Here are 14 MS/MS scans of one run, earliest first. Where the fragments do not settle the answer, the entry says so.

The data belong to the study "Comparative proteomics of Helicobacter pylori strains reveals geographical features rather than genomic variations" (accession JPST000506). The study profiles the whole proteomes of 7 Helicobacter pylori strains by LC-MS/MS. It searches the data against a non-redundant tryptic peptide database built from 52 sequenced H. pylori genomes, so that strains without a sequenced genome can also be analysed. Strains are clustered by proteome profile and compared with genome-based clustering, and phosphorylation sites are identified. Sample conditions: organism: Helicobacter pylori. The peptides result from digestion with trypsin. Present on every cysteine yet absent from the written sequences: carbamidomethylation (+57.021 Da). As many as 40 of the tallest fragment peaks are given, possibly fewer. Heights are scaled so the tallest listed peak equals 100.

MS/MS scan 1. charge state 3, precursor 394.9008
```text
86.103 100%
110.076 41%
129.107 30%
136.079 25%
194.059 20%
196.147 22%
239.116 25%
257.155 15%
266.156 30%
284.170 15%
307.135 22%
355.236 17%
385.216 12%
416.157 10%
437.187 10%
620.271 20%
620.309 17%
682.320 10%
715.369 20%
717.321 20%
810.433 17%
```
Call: IQIITTQTHK - fairly confident
Protein's organism: Helicobacter pylori
Annotation: 284.170 (y2), 355.236 (b3), 385.216 (y3), 715.369 (y6), 810.433 (y7-H2O)

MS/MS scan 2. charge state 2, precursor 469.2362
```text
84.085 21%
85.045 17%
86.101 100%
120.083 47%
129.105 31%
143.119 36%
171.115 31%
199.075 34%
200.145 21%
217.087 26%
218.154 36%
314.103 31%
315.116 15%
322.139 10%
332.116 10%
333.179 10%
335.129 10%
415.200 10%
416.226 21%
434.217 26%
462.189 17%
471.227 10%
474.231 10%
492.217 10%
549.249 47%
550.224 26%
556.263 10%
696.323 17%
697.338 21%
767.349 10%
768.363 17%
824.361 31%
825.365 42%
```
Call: IGAFDTDAK - confident
Annotation: 120.083 (F immonium), 143.119 (a2), 171.115 (b2), 218.154 (y2), 333.179 (y3), 434.217 (y4), 549.249 (y5), 696.323 (y6), 767.349 (y7)

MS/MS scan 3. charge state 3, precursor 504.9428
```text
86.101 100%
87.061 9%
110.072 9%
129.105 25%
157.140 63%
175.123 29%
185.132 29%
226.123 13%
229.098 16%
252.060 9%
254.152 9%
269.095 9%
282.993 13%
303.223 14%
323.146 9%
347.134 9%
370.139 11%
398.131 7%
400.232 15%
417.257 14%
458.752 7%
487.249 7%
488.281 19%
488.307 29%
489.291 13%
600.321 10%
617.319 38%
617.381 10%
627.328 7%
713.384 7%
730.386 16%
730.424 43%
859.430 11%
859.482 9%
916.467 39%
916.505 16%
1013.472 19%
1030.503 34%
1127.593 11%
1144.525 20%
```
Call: ALALNNGEIEANKR - fairly confident
Protein's organism: Helicobacter pylori
Annotation: 185.132 (b2), 400.232 (y3-NH3), 417.257 (y3), 458.752 (y8 2+), 600.321 (y5-NH3), 713.384 (y6-NH3), 730.424 (y6), 916.467 (y8)

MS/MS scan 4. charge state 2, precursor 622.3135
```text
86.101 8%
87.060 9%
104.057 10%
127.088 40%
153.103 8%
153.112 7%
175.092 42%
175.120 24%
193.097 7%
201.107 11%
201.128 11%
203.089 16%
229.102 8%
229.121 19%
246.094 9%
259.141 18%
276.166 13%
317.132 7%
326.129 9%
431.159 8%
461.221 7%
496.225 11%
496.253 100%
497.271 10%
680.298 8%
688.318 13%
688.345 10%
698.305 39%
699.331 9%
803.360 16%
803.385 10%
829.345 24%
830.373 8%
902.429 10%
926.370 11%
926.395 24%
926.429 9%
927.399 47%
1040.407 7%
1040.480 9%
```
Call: VEIVDVNNGER - fairly confident
Protein's organism: Helicobacter pylori
Annotation: 175.120 (y1), 201.128 (a2), 229.121 (b2), 688.345 (y6), 803.360 (y7), 902.429 (y8)

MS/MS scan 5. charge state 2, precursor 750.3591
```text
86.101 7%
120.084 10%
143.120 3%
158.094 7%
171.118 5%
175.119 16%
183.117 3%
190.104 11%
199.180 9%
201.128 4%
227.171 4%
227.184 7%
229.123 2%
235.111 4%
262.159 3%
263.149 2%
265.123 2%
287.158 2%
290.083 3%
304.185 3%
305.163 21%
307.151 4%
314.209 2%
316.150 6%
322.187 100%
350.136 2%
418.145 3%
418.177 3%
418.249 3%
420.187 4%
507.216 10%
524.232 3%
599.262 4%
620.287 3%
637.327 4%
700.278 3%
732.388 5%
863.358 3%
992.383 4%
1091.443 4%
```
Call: M[Oxidation]LDIKYHNM[Oxidation]FR - tentative
Annotation: 120.084 (F immonium), 158.094 (y1-NH3), 175.119 (y1), 305.163 (y2-NH3), 322.187 (y2)

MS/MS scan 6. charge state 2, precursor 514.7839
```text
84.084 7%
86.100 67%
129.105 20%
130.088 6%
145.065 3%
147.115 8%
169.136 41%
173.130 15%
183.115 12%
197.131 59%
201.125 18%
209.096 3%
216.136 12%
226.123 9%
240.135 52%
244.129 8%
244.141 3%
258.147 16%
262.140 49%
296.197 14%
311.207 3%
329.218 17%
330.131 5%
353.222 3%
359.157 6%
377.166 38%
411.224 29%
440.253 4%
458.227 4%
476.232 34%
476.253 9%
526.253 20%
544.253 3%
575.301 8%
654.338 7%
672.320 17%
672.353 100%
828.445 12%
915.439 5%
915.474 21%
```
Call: ISGVPVVDDK - confident
Protein's organism: Helicobacter pylori
Annotation: 130.088 (y1-NH3), 147.115 (y1), 173.130 (a2), 183.115 (b2-H2O), 201.125 (b2), 240.135 (b3-H2O), 244.129 (y2-H2O), 258.147 (b3), 262.140 (y2), 296.197 (VPV internal), 330.131 (VDD internal), 359.157 (y3-H2O), 377.166 (y3), 411.224 (PVVD internal), 458.227 (y4-H2O), 476.232 (y4), 526.253 (PVVDD internal), 575.301 (y5), 654.338 (y6-H2O), 672.353 (y6), 828.445 (y8), 915.474 (y9)

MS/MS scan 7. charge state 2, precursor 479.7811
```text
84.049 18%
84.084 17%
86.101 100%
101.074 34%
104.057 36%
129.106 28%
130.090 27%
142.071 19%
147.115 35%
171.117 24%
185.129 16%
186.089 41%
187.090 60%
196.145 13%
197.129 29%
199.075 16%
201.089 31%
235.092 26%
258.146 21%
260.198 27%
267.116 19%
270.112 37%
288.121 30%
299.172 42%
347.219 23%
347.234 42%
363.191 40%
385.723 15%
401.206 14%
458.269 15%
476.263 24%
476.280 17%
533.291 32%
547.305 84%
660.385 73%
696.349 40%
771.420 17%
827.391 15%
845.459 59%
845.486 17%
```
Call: LGQIAESLK - confident
Protein's organism: Helicobacter pylori
Annotation: 147.115 (y1), 260.198 (y2), 270.112 (AES-H2O internal), 288.121 (AES internal), 299.172 (b3), 347.234 (y3), 385.723 (y7-H2O 2+), 401.206 (IAES internal), 458.269 (y4-H2O), 476.263 (y4), 547.305 (y5), 660.385 (y6), 771.420 (y7-NH3), 845.486 (y8)

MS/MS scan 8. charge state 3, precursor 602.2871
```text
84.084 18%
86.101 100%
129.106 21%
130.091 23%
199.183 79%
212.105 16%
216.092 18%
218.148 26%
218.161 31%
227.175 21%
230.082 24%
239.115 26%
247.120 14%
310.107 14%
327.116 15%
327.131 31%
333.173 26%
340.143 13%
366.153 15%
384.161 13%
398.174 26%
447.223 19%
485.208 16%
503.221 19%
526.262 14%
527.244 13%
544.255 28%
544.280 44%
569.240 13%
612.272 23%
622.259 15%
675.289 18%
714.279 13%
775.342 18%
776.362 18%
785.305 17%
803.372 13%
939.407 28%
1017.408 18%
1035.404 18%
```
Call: IIATNDTHYTMPNDAK - fairly confident
Protein's organism: Helicobacter pylori
Annotation: 199.183 (a2), 218.148 (y2), 227.175 (b2), 327.131 (PND internal), 333.173 (y3), 447.223 (y4), 503.221 (y13 3+), 526.262 (y5-H2O), 527.244 (y5-NH3), 544.280 (y5), 776.362 (y7), 939.407 (y8)

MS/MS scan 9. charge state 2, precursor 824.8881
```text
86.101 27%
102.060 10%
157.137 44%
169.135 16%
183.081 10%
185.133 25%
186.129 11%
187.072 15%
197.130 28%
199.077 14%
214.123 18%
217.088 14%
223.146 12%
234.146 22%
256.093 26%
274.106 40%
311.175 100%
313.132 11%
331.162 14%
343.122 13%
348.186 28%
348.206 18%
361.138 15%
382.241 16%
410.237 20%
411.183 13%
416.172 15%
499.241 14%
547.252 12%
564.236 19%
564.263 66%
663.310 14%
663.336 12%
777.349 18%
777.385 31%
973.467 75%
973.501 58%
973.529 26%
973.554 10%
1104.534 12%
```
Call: ALSGESMPVNVSENSK - fairly confident
Protein's organism: Helicobacter pylori
Annotation: 157.137 (a2), 169.135 (PV-CO internal), 185.133 (b2), 187.072 (GE internal), 197.130 (PV internal), 234.146 (y2), 256.093 (SGE-H2O internal), 274.106 (SGE internal), 311.175 (b4-H2O), 331.162 (y3-NH3), 348.186 (y3), 361.138 (SGES internal), 564.263 (y5), 663.336 (y6), 777.385 (y7), 973.501 (y9), 1104.534 (y10)

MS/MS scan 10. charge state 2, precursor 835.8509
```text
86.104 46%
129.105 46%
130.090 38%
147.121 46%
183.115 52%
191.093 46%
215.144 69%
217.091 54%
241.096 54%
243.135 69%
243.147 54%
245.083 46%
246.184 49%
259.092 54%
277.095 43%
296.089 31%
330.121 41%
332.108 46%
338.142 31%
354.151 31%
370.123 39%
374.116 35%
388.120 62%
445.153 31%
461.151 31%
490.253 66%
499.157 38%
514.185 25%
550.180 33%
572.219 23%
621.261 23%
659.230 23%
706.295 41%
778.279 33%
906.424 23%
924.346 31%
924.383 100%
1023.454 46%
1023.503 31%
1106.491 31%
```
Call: LEEEM[Oxidation]VSMSEDEVK - fairly confident
Protein's organism: Helicobacter pylori
Annotation: 243.135 (b2), 246.184 (y2), 332.108 (SED internal), 461.151 (SEDE internal), 490.253 (y4), 706.295 (y12-NH3 2+), 924.383 (y8), 1023.454 (y9)

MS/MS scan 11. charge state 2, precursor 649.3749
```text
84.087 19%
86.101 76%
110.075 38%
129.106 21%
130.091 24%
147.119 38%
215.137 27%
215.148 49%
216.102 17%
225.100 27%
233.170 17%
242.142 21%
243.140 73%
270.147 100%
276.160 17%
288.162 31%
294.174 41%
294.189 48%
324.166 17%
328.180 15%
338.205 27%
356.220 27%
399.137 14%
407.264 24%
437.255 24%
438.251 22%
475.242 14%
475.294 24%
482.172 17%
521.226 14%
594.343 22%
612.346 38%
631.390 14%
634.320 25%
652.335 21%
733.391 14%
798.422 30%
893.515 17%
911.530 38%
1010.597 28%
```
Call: SSLVLSVHSQIK - fairly confident
Annotation: 270.147 (b3-H2O), 324.166 (SVH internal), 475.294 (y4), 594.343 (y5-H2O), 612.346 (y5), 893.515 (y8-H2O), 911.530 (y8), 1010.597 (y9)

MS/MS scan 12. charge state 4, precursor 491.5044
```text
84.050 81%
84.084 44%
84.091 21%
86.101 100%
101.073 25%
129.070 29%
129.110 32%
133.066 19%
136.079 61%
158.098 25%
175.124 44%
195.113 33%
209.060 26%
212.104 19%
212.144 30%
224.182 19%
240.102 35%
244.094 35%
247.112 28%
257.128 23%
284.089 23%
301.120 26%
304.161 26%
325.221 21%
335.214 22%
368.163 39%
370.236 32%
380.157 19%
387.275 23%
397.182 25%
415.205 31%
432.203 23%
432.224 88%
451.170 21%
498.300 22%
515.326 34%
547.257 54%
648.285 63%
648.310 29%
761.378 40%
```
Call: KIQQQYDQGLLTDQER - fairly confident
Protein's organism: Helicobacter pylori
Annotation: 304.161 (y2), 432.224 (y3), 498.300 (b4), 547.257 (y4), 648.285 (y5), 761.378 (y6)

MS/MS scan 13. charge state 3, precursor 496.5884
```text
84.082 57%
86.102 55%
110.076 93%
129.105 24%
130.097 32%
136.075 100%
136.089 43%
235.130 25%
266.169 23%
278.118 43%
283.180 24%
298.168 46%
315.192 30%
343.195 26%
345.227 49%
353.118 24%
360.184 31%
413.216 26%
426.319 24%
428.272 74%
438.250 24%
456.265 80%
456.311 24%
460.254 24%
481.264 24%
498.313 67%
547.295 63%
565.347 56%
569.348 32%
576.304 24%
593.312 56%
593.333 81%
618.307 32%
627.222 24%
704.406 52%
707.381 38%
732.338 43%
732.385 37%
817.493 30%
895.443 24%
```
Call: RWLHYNASDLGR - fairly confident
Protein's organism: Helicobacter pylori
Annotation: 136.075 (Y immonium), 315.192 (a2), 343.195 (b2), 345.227 (y3), 428.272 (a3), 460.254 (y4), 547.295 (y5), 576.304 (b4-NH3), 593.333 (b4), 895.443 (y8)

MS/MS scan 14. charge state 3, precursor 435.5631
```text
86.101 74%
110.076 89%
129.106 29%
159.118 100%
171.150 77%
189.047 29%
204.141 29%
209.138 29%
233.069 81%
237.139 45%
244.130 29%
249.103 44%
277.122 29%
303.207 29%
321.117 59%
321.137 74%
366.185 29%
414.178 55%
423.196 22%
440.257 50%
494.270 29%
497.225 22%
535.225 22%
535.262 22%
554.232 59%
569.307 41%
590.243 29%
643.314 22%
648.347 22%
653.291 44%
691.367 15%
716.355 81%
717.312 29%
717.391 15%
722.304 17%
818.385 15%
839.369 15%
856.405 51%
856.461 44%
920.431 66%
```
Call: VVSVGM[Oxidation]FEHVGK - fairly confident
Annotation: 171.150 (a2), 303.207 (y3), 423.196 (y7-H2O 2+), 440.257 (y4), 569.307 (y5), 920.431 (y8)